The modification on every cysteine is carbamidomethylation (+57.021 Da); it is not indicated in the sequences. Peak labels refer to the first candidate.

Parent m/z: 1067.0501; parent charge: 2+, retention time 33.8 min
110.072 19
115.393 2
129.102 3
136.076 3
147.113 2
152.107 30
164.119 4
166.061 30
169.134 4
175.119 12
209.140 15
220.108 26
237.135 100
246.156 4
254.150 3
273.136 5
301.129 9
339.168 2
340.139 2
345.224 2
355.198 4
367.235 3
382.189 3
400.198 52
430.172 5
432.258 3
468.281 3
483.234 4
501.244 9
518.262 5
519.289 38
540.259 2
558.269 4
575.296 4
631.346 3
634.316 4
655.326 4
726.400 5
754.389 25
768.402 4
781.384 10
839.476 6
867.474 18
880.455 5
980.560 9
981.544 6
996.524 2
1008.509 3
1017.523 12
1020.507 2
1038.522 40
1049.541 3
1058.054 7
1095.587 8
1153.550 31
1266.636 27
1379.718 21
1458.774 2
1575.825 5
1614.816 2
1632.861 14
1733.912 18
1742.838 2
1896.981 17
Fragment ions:
110.07 → immonium H
136.08 → immonium Y
175.12 → y1
209.14 → a2
237.14 → b2
246.16 → y2
254.15 → internal-GK[+68.0262]
273.14 → internal-HY-CO
301.13 → internal-HY
345.22 → y3
355.20 → internal-TGK[+68.0262]
367.24 → internal-GK[+68.0262]L
382.19 → b3-H2O
400.20 → b3
432.26 → y4
468.28 → internal-TGK[+68.0262]L
483.23 → b4-H2O
501.24 → b4
518.26 → internal-YTGK[+68.0262]
519.29 → y5
540.26 → b5-H2O
558.27 → b5
634.32 → y6
754.39 → b6
781.38 → y7
839.48 → a7
867.47 → b7
880.46 → y8
980.56 → b8
1008.51 → y18-H2O++
1017.52 → y18++
1020.51 → y10-H2O
1038.52 → y10
1058.05 → precursor-H2O++
1095.59 → b9
1153.55 → y11
1266.64 → y12
1379.72 → y13
1575.83 → y14
1614.82 → b14
1632.86 → y15
1733.91 → y16
1896.98 → y17
Best hit: VHYTGK[+68.0262]LIDGTVFDSSVAR (confidence 99%)
Formula: C96H149N25O30
Theoretical neutral mass: 2132.0902 Da
Precursor error: -2.1 ppm
Explained intensity: 80%
Bond coverage: 17 of 18
From protein: FKBP-type 22 kDa peptidyl-prolyl cis-trans isomerase (fklB, P0A9L3)
Organism: Escherichia coli
Neutral mass: 2132.086 Da
Order not shown by the fragments: G10-T11

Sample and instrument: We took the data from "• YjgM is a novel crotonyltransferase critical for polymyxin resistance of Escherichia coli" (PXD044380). organism=Escherichia coli. The peptides result from digestion with trypsin. Spectra were acquired by HCD fragmentation; the instrument was Q Exactive.